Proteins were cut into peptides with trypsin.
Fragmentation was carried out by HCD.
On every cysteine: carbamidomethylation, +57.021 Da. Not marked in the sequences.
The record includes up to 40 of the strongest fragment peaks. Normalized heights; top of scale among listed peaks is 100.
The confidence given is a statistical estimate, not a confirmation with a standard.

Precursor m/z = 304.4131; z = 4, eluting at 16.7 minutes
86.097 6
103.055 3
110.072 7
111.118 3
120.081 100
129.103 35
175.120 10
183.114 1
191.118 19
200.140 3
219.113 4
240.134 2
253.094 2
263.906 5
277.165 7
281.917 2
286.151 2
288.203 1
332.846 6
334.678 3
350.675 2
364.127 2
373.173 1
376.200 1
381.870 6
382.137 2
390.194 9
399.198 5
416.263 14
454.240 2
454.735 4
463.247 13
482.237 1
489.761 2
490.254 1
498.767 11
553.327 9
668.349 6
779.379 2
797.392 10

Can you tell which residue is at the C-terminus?
Arginine [R].

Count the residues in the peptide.
Residue count: 10.

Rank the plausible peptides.
AFAKEDHLQR
Confidence: very high, 99%
Other candidates: n/a

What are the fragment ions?
86.097 imm. L/I | 110.072 imm. H | 120.081 imm. F | 175.120 y1 | 191.118 a2 | 200.140 int. AK | 219.113 b2 | 253.094 int. DH | 277.165 y4^2 | 286.151 y2-NH3 | 332.846 y8^3 | 334.678 y5^2 | 364.127 int. EDH-H2O | 373.173 int. KED | 381.870 y9^3 | 382.137 int. EDH | 390.194 y6-H2O^2 | 399.198 y6^2 | 416.263 y3 | 454.240 y7-H2O^2 | 454.735 y7-NH3^2 | 463.247 y7^2 | 489.761 y8-H2O^2 | 490.254 y8-NH3^2 | 498.767 y8^2 | 553.327 y4 | 668.349 y5 | 779.379 y6-H2O | 797.392 y6

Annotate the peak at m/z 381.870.
mz=381.870; ion=y9^3; description=the last 9 residues (FAKEDHLQR), charge 3+

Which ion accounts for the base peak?
The m/z 120.081 peak is imm. F, meaning the immonium ion of phenylalanine.